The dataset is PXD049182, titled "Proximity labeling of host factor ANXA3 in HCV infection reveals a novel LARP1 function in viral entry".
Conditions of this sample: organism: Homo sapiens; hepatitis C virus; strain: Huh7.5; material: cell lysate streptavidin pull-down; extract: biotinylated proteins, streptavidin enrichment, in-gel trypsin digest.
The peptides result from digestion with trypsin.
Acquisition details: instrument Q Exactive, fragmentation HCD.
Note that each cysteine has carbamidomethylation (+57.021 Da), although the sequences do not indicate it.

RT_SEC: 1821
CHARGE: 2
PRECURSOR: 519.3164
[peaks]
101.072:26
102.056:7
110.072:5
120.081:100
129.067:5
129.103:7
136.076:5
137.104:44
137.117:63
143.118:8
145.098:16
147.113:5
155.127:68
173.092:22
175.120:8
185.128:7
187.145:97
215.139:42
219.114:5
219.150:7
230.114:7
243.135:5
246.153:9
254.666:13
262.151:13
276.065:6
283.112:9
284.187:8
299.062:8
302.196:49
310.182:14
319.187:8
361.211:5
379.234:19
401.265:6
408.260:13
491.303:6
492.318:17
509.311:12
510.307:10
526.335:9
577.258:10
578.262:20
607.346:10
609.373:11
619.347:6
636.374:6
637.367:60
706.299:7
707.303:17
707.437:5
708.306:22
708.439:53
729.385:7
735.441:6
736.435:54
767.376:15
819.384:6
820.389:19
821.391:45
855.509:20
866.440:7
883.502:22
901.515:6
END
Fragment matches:
| m/z | ion |
|---|---|
| 120.081 | imm F |
| 155.127 | y1 |
| 137.117 | y1-H2O |
| 637.367 | b5 |
| 736.435 | b6 |
| 708.439 | a6 |
| 302.196 | y2 |
| 101.072 | imm Q |
| 883.502 | b7 |
| 855.509 | a7 |
| 310.182 | b5-H2O++ |
| 408.260 | b3 |
| 509.311 | b4 |
| 609.373 | a5 |
| 510.307 | precursor-H2O++ |
| 246.153 | b4-H2O++ |
| 284.187 | y2-H2O |
| 319.187 | b5++ |
| 491.303 | b4-H2O |
| 401.265 | y3 |
Proposed sequence: R(+10)LQTQVFK(+8)
Confidence: 0.99
Close rivals: none close
Chemical formula: C34[13C]12H78N8[15N]6O12
Share of listed intensity explained: 50%
Bonds covered: 5 of 7
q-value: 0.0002